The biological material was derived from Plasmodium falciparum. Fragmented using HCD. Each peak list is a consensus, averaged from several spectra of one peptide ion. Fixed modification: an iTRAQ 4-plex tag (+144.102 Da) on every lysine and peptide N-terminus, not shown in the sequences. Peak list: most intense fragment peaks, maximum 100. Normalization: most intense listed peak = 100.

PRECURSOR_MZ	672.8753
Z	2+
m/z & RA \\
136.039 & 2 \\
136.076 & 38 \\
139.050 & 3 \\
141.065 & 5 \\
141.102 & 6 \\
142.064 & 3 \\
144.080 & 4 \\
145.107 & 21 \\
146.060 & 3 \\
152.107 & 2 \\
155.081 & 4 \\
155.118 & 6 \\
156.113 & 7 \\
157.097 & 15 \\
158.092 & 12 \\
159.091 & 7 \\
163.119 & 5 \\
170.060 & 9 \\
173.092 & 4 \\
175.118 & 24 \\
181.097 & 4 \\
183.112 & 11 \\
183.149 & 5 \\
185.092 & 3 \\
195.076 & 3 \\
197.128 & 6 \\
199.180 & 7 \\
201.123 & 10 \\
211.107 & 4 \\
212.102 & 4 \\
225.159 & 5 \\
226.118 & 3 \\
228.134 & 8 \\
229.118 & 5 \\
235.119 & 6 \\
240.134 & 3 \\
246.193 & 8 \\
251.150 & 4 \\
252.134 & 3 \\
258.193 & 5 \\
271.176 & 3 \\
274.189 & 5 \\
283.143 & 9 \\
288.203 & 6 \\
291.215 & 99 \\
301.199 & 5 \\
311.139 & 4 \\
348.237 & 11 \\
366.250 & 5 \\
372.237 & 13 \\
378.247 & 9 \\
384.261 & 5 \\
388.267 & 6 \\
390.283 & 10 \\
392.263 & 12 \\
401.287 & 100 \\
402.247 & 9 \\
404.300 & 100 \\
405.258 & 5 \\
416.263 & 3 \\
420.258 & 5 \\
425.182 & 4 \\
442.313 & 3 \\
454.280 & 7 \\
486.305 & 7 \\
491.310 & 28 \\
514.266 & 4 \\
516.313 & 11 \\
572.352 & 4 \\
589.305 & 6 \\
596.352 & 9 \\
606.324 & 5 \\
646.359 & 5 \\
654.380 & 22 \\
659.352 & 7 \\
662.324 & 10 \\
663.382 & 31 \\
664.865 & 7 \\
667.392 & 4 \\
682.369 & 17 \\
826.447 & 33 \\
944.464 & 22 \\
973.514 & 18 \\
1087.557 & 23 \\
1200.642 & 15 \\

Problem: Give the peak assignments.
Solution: y3 at 401.287; immonium Y at 136.076; y6 at 826.447; y5 at 663.382; a3 at 491.310; y1 at 175.118; y8 at 1087.557; a4 at 654.380; b6 at 944.464; intact tag at 145.107; y7 at 973.514; b4 at 682.369; b2 at 372.237; y1-NH3 at 158.092; y4 at 516.313; y2 at 288.203; y5-NH3 at 646.359; b1 at 258.193; y3-NH3 at 384.261; int. NFY at 425.182; y2-NH3 at 271.176

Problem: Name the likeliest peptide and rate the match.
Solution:
* LNFYFDLLR	almost certain

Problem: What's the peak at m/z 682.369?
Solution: What appears at m/z 682.369 is b4, namely the first 4 residues (LNFY), charge 1+.

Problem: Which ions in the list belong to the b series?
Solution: b1, b2, b4 and b6.